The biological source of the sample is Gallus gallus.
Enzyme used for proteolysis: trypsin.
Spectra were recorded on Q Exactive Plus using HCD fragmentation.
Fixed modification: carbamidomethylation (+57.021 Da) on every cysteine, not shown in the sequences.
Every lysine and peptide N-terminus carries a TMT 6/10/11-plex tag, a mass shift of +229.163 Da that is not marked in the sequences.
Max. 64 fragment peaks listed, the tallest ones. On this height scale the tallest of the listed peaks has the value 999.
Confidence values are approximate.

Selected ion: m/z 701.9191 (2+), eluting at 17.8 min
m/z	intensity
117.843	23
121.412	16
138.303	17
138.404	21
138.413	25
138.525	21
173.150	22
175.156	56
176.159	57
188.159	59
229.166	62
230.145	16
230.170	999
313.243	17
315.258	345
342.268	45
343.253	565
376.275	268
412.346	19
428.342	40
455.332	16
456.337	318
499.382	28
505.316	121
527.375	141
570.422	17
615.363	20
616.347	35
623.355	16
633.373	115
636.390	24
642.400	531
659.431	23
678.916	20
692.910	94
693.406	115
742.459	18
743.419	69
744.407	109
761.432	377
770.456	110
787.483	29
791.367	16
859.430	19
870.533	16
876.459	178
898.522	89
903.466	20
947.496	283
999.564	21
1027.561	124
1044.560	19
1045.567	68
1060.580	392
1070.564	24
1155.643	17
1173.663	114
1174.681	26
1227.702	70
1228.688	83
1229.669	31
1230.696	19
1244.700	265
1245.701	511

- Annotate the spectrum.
  376.275 is y1; 505.316 is y2; 633.373 is y3; 761.432 is y4; 876.459 is y5; 947.496 is y6; 1060.580 is y7; 343.253 is b1; 456.337 is b2; 527.375 is b3; 642.400 is b4; 770.456 is b5; 898.522 is b6; 1027.561 is b7; 615.363 is y3-H2O; 616.347 is y3-NH3; 743.419 is y4-H2O; 744.407 is y4-NH3; 859.430 is y5-NH3; 315.258 is a1; 428.342 is a2; 499.382 is a3; 742.459 is a5; 999.564 is a7; 692.910 is precursor-H2O²⁺; 693.406 is precursor-NH3²⁺; 230.170 is intact tag

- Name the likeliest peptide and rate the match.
  ILADQQEK
Confidence: 0.99
Could also be: none

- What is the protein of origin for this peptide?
  RuvB-like helicase (RUVBL1, A0A8V1AE58), residues 446 to 453; number of other genes with the same peptide: 1.